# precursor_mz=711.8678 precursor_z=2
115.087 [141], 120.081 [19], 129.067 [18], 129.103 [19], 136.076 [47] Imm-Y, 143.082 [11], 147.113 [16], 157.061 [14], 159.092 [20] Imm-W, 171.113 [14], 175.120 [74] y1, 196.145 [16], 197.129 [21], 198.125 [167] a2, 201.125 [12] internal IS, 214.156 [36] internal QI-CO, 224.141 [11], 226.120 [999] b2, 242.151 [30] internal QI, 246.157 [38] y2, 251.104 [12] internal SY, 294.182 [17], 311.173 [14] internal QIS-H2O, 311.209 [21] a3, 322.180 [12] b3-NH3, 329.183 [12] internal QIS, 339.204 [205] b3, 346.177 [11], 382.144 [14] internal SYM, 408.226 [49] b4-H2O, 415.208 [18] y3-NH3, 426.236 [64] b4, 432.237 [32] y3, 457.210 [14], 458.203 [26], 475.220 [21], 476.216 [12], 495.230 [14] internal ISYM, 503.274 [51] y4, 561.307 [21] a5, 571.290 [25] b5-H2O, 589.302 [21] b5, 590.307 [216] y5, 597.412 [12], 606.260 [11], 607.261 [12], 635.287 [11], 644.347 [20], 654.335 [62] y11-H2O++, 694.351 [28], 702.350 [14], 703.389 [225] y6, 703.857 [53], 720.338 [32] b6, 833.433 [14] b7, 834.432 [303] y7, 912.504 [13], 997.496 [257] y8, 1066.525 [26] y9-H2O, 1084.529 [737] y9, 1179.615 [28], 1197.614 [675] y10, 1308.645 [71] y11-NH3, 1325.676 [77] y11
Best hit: PQISYMISAWAR
Certainty: near certain, 99%
Modifications: none
Calculated mass: 1421.7126 Da
Bonds covered: 11 of 11
From protein: Importin-5 (IPO5, O00410)
Location: 599-610
Organism: Homo sapiens
Observed mass: 1421.721 Da

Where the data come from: Sample source (organism): Homo sapiens. Note that fragmentation was by HCD.